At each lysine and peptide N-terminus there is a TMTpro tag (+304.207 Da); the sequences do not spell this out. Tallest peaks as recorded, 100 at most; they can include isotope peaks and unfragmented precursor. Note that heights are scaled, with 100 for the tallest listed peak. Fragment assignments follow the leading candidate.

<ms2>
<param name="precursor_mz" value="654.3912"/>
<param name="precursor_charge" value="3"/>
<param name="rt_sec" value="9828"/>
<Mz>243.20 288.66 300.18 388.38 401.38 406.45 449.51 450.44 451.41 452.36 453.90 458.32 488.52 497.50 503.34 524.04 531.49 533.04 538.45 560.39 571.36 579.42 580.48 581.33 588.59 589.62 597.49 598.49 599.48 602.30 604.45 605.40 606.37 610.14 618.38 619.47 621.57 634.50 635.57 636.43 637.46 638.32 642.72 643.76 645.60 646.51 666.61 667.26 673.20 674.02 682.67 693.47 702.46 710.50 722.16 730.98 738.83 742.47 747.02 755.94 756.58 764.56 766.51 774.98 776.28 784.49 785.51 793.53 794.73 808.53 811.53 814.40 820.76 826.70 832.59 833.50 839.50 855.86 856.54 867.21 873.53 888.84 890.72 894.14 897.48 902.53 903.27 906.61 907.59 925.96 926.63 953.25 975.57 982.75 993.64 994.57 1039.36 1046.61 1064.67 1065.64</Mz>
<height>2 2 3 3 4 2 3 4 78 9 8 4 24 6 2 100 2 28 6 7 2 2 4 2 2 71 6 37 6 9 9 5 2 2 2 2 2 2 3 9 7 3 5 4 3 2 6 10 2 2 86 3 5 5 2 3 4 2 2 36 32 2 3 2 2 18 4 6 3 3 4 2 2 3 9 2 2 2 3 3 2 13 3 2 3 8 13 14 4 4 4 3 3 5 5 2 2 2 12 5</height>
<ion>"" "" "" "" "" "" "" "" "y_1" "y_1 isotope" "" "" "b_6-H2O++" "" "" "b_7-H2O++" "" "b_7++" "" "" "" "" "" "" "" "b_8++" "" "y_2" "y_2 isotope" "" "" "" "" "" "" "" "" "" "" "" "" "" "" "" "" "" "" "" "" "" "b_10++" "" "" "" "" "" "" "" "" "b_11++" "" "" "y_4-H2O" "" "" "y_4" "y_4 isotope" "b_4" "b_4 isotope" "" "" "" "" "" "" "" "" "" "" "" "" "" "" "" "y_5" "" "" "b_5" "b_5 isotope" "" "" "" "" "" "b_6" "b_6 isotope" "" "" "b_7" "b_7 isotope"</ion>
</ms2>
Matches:
- IIDFLSALEGFK (prob. 99%)
PTMs: only the fixed ones
Calculated mass: 1960.1530 Da
Share of listed intensity explained: 63%
Backbone bonds with an ion: 7 of 11
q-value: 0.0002
Order not fixed by the main ion series: I1-F4, E9-G10

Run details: Organism(s): Homo sapiens. Conditions of this sample: strain: HEK293T; material: cultured cells; extract: AHA-labelled newly synthesized proteins, streptavidin enrichment. The enzyme used for digestion was trypsin. Spectra from Orbitrap Fusion Lumos, fragmentation method CID. Expect fragment mass errors of up to 0.5 m/z.